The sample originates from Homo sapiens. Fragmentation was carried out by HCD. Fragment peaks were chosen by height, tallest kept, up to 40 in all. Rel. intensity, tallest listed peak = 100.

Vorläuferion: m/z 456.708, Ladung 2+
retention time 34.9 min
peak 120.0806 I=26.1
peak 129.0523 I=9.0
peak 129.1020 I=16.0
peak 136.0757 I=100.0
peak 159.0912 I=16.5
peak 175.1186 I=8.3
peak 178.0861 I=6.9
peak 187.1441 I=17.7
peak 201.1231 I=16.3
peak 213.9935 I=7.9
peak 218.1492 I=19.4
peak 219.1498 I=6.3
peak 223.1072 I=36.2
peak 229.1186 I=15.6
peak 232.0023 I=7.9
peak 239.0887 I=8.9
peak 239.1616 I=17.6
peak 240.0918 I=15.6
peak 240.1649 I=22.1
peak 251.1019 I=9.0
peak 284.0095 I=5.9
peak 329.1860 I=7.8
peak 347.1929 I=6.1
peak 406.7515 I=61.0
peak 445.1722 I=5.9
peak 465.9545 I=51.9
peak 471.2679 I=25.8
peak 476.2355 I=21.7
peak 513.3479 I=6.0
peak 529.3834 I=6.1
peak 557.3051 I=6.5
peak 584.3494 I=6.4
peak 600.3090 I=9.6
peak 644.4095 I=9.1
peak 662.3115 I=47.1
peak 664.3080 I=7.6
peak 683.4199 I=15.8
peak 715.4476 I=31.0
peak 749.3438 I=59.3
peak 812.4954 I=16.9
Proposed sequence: YSWEEAK - 0.99
Molecular formula: C42H57N9O14; Calculated monoisotopic mass: 911.4025 Da; Matched intensity: 45%; Cleavages seen: 5 of 6; Residues the ladder does not order: A6-K7
Fragment annotation: 218.1492: y2 | 347.1929: y3 | 476.2355: y4 | 662.3115: y5 | 749.3438: y6 | 251.1019: b2 | 129.1020: y1-H2O | 201.1231: y2-NH3 | 223.1072: a2 | 445.1722: internal WEE | 136.0757: imm Y | 159.0912: imm W